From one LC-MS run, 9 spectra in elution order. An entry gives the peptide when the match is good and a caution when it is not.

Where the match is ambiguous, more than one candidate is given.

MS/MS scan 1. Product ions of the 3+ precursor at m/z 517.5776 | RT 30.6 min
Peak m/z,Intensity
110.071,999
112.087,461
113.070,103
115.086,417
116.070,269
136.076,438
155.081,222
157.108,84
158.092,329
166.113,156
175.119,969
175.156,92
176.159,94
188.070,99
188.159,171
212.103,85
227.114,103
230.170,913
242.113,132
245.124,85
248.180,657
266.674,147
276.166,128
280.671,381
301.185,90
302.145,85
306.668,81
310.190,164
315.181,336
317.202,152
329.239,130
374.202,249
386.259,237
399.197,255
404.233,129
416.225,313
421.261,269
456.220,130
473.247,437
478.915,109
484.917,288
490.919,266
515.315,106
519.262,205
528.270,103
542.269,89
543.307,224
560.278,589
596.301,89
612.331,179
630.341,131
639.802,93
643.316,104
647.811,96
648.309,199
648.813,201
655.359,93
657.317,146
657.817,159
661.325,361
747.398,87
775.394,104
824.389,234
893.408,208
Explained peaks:
175.119	y1
230.170	cleaved tag
560.278	y6
112.087	imm(R-NH3)
136.076	imm(Y)
473.247	y5
280.671	b3++
661.325	y7
315.181	b4-H3PO4++
158.092	y1-NH3
416.225	y4
484.917	p-H3PO4+++
399.197	y4-NH3
824.389	y8
543.307	b3-NH3
155.081	internal GP
893.408	y9-H3PO4
519.262	b8-H3PO4++
317.202	b1
242.113	internal SGP
456.220	y5-NH3
404.233	b2
643.316	y7-H2O
596.301	b10-H3PO4++
542.269	y6-H2O
245.124	y2-NH3
302.145	y3-NH3
212.103	internal GPG
157.108	y1-H2O
What it could be:
#1 [+229.1629]-SSRS[+79.9663]YTSGPGSR (99%)
Calculated mass: 1549.7089 Da | From protein: Keratin, type II cytoskeletal 8 (KRT8, P05787) | Position in protein: 21-32

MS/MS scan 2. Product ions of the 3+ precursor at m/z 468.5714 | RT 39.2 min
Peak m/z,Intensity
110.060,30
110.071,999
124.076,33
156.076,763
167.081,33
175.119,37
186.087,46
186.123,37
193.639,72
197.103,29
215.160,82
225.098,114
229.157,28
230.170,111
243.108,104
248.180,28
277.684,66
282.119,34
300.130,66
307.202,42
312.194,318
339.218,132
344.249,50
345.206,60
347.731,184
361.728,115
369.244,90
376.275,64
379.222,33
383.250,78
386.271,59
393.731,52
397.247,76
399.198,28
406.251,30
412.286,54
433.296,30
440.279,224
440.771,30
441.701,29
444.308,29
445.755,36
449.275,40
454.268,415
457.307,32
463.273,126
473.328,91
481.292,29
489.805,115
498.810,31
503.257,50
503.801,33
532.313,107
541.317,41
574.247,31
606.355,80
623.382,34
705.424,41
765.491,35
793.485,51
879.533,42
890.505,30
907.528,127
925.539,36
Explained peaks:
110.071	imm(H)
156.076	y1
454.268	b7-H3PO4++
312.194	b4-H3PO4++
440.279	b2-NH3
907.528	b7-H3PO4
361.728	b5-H3PO4++
225.098	y2-H2O
230.170	cleaved tag
532.313	b9-H3PO4++
243.108	y2
397.247	b6-H3PO4++
193.639	b1++
300.130	y3
277.684	b3++
386.271	b1
793.485	b6-H3PO4
503.257	b7++
186.087	internal AN
623.382	b4-H3PO4
282.119	y3-H2O
503.801	b8-H3PO4++
457.307	b2
399.198	y4
229.157	b2++
What it could be:
#1 [+229.1629]-RAPS[+79.9663]VANVGSH (99%)
Calculated mass: 1402.6921 Da | From protein: Filamin-A (FLNA, P21333) | Position in protein: 2149-2159

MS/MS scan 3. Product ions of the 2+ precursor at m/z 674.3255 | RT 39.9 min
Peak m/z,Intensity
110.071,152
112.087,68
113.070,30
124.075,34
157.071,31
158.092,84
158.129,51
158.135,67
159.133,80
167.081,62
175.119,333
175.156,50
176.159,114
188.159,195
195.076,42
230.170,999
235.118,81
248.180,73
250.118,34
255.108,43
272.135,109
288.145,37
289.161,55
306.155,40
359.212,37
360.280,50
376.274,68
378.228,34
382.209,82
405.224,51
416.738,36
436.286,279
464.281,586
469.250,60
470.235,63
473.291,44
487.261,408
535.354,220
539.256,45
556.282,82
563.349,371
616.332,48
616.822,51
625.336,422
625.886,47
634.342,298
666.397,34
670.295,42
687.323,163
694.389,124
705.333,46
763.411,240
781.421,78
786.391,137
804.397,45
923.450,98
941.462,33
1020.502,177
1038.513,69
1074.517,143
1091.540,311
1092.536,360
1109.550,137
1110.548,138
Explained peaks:
230.170	cleaved tag
464.281	b2
625.336	p-H3PO4++
487.261	y4
563.349	b3
175.119	y1
436.286	a2
763.411	b5-H3PO4
535.354	a3
687.323	y6-H3PO4
110.071	imm(H)
786.391	y7-H3PO4
694.389	b4
272.135	y2-NH3
923.450	y8-H3PO4
158.092	y1-NH3
382.209	b5-H3PO4++
556.282	y5-H3PO4
112.087	imm(R-NH3)
470.235	y4-NH3
469.250	y4-H2O
289.161	y2
666.397	a4
What it could be:
#1 [+229.1629]-PHVMS[+79.9663]PTNR (99%)
Calculated mass: 1346.6369 Da | From protein: Arginine-glutamic acid dipeptide repeats protein (RERE, Q9P2R6) | Position in protein: 1262-1270

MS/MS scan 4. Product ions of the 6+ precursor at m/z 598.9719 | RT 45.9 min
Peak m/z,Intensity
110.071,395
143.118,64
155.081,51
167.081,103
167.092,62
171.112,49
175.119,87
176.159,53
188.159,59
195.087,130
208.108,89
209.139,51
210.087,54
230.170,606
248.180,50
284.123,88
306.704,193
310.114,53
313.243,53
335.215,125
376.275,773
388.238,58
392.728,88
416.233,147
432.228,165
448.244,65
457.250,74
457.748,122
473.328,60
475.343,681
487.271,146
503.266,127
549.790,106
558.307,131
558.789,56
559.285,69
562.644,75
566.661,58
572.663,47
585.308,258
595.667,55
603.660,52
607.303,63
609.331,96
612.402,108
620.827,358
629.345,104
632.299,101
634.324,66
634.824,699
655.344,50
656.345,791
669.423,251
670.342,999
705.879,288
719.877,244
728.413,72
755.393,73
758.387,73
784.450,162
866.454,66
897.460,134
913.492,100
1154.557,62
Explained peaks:
670.342	b12++
376.275	y1
634.824	b11++
475.343	y2
230.170	cleaved tag
110.071	imm(H)
669.423	y4
719.877	b13++
306.704	y3++
784.450	y5
416.233	b2
487.271	b3
897.460	b7-NH3
558.307	b4
195.087	internal GH
335.215	y4++
457.748	b7++
612.402	y3
549.790	y8++
629.345	b5
913.492	y6
284.123	internal PGE
392.728	y5++
457.250	y6++
755.393	b14++
758.387	b6
448.244	y6-H2O++
143.118	internal AV-CO
167.092	internal GH-CO
388.238	a2
310.114	internal N[+0.9840]GH
155.081	internal PG
171.112	internal AV
What it could be:
#1 [+229.1629]-GEAAAERPGEAAVAS[+79.9663]SPSK[+229.1629]ANGQEN[+0.9840]GHVK[+229.1629] selected as M+1 (90%)
Calculated mass: 3586.7986 Da | From protein: Myristoylated alanine-rich C-kinase substrate (MARCKS, P29966) | Position in protein: 12-40

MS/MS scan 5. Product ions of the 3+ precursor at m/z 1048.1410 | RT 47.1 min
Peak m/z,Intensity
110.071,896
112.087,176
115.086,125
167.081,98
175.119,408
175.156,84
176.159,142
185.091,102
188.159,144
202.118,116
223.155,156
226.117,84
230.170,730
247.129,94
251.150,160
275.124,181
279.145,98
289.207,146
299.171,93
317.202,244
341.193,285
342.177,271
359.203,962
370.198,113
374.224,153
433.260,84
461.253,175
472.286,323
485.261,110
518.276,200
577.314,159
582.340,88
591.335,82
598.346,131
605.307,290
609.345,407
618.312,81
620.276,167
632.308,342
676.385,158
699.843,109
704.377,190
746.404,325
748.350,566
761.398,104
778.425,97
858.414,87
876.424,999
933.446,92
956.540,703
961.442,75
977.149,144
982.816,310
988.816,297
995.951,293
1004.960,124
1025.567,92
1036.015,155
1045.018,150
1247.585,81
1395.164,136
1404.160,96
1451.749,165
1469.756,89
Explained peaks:
876.424	b8
359.203	y3
110.071	imm(H)
230.170	cleaved tag
956.540	y8
175.119	y1
609.345	y5
746.404	y6
472.286	y4
605.307	b5
341.193	y3-H2O
342.177	y3-NH3
317.202	b1
518.276	b4
704.377	b6
275.124	internal HH
112.087	imm(R-NH3)
461.253	b3
1451.749	y13-H2O
251.150	internal IH
577.314	a5
676.385	a6
223.155	internal IH-CO
374.224	b2
289.207	a1
598.346	internal PIHHI
485.261	internal PIHH
761.398	b7
185.091	internal SP
167.081	internal SP-H2O
247.129	internal HH-CO
1025.567	y9-H2O
933.446	b9
1469.756	y13
858.414	b8-H2O
433.260	a3
591.335	y5-H2O
What it could be:
#1 [+229.1629]-SGSGSVGN[+0.9840]GS[+79.9663]S[+79.9663]RYSPSQNSPIHHIPSR (80%)

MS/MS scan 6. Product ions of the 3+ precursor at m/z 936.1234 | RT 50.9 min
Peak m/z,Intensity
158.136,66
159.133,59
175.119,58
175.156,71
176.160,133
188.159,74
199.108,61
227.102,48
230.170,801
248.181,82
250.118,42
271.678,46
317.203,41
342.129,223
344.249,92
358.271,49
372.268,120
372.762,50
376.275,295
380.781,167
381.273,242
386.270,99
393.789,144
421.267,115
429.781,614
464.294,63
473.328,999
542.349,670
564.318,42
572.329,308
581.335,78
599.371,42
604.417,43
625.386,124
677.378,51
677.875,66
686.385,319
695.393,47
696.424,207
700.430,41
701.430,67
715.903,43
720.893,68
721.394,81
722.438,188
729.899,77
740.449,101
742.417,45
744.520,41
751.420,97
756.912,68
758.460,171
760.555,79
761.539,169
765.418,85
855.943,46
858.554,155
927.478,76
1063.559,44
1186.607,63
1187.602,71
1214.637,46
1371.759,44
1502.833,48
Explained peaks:
473.328	y2
230.170	cleaved tag
542.349	y3-H2O
429.781	b3++
686.385	b8-H3PO4++
572.329	b6-H3PO4++
376.275	y1
342.129	internal PED
758.460	y5
858.554	b3
372.268	b2++
421.267	b3-NH3++
740.449	y5-H2O
386.270	b1
464.294	b4-H3PO4++
199.108	internal PT
227.102	internal PE
271.678	y3-H2O++
1371.759	b8-H3PO4
What it could be:
#1 [+229.1629]-RK[+229.1629]N[+0.9840]S[+79.9663]TDLDS[+79.9663]APEDPTSPK[+229.1629] (55%)

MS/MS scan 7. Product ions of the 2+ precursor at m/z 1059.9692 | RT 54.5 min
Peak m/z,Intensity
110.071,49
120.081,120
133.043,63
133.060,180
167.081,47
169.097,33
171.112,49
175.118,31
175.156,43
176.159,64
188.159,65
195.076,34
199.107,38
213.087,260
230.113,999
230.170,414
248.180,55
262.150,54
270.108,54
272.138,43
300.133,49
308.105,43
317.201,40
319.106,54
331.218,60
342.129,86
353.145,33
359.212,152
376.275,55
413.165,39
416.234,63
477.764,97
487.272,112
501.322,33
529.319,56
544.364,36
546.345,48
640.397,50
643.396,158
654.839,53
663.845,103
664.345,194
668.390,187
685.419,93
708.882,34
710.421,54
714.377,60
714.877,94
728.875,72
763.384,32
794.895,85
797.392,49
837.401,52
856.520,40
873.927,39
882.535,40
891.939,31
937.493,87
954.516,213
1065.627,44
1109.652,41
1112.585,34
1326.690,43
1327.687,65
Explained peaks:
230.113	y2
230.170	cleaved tag
213.087	y2-NH3
954.516	b7
668.390	b4-NH3
133.060	y1
359.212	b1
120.081	imm(F)
663.845	b11-H3PO4++
685.419	b4
937.493	b7-NH3
1327.687	b11-H3PO4 13C
416.234	b2
133.043	imm(C(cam))
331.218	a1
529.319	b3
270.108	internal PGD
319.106	internal C[+57.0215]GT
171.112	internal GL
1326.690	b11-H3PO4
308.105	internal FC[+57.0215]
199.107	internal TP
501.322	a3
What it could be:
#1 [+229.1629]-EGLRPGDTTS[+79.9663]TFC[+57.0215]GTPN (30%)
#2 [+229.1629]-EGLRPGDTTST[+79.9663]FC[+57.0215]GTPN (30%)
#3 [+229.1629]-EGLRPGDTT[+79.9663]STFC[+57.0215]GTPN (20%)
#4 [+229.1629]-EGLRPGDT[+79.9663]TSTFC[+57.0215]GTPN (10%)
From protein: Protein kinase C iota type (PRKCI, P41743) | Position in protein: 402-418

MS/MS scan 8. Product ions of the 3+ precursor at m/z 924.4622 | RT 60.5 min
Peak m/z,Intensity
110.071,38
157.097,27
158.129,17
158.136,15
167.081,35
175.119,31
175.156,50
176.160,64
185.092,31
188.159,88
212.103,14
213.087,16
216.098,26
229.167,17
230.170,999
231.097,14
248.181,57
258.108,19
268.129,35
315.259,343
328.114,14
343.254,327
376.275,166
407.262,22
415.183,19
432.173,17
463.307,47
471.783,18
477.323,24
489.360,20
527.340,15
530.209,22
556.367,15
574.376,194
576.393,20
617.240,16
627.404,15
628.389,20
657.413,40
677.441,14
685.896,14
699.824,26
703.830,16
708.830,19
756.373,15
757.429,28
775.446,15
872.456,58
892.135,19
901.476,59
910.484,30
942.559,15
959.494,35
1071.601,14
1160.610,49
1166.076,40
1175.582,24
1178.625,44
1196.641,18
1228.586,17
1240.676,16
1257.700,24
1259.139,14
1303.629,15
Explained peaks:
230.170	cleaved tag
315.259	a1
343.254	b1
574.376	y3
376.275	y1
901.476	y14-H3PO4++
657.413	y4-H3PO4
757.429	b5
477.323	y2
1257.700	y9-H3PO4
407.262	y5-H3PO4++
628.389	b4
415.183	internal PSTE
471.783	y6-H3PO4++
432.173	internal STEN
556.367	y3-H2O
527.340	b3
942.559	y6-H3PO4
1071.601	y7-H3PO4
685.896	y10-H3PO4++
What it could be:
#1 [+229.1629]-IPSTENSSQEISVEERT[+79.9663]PTK[+229.1629] selected as M+1 (95%)
Calculated mass: 2769.3839 Da | From protein: Msx2-interacting protein (SPEN, Q96T58) | Position in protein: 2405-2424

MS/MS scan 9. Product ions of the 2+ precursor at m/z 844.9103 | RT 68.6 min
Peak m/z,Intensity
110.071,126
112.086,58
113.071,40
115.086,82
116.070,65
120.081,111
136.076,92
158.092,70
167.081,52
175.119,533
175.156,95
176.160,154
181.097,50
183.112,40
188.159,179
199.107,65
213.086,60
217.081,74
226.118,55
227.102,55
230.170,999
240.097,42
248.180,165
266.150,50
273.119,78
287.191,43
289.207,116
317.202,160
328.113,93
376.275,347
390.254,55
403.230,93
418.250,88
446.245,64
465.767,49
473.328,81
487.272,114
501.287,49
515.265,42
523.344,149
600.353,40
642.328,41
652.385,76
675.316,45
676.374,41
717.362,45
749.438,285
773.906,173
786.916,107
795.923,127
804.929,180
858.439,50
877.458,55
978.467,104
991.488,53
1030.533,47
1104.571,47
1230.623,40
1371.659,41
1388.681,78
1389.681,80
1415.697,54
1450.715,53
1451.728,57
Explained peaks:
230.170	cleaved tag
175.119	y1
317.202	b1
289.207	a1
487.272	b3-H3PO4
403.230	y3
418.250	b2
273.119	y2-NH3
158.092	y1-NH3
112.086	imm(R-NH3)
390.254	a2
1415.697	b12-H3PO4
858.439	b7-H3PO4
600.353	b4-H3PO4
What it could be:
#1 [+229.1629]-STS[+79.9663]LGSNLSELDR selected as M+1 (70%)
#2 [+229.1629]-STSLGS[+79.9663]NLSELDR selected as M+1 (15%)
From protein: Paxillin (PXN, P49023) | Position in protein: 135-147

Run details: Species sampled: Homo sapiens. Cells treated with JPH203 for 1 day; proteins digested, TMT-labelled, phosphopeptides enriched by immobilized metal affinity chromatography (IMAC) or whole proteome analysed; fractionated; LC-MS/MS on Q Exactive with MS2-based TMT quantitation. The sample: strain: KKU-213; material: biliary tract cancer cells; extract: IMAC phosphopeptide enrichment. The digestion used trypsin. The experiment used Q Exactive as its mass spectrometer.